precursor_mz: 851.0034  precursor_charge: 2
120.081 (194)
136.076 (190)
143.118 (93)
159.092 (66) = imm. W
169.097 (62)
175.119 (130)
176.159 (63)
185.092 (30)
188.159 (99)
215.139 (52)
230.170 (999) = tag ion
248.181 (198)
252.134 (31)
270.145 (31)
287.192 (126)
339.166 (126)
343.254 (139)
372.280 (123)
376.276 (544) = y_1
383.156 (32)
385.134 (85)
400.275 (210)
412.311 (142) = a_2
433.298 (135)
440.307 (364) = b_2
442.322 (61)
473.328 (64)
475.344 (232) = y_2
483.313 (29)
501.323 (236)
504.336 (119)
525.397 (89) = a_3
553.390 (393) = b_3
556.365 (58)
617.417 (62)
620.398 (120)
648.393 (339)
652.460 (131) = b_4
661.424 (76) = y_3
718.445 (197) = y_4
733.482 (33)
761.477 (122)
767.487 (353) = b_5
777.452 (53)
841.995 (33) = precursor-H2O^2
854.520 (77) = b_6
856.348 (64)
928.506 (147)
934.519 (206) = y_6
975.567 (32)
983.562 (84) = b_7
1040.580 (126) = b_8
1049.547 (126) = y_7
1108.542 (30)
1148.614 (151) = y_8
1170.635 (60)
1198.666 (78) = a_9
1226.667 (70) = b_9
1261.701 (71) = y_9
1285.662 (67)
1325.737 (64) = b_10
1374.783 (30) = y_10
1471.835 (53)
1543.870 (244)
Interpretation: (tmt)-PLLVDSEGWVK(tmt) (very strong, 99%)
PTMs: a TMT 6/10/11-plex tag on the N-terminus and a TMT 6/10/11-plex tag on K11
Molecular formula: C74[13C]8H131N15[15N]2O21
Mass error: +0.5 ppm
Backbone bonds with an ion: 10 of 10
Precursor neutral mass: 1699.992 Da
Peptide ends: one end was not made by the enzyme

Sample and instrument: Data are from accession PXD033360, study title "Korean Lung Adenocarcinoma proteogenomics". Taxon: Homo sapiens. The sample: material: lung tissue; clinical group: never-smoker lung adenocarcinoma without EGFR or ALK alteration; extract: tryptic peptides, high-pH reversed-phase fraction, global proteome; fraction: 10. The proteins underwent trypsin digestion. The peptide ions were fragmented by HCD; the mass spectrometer was Q Exactive.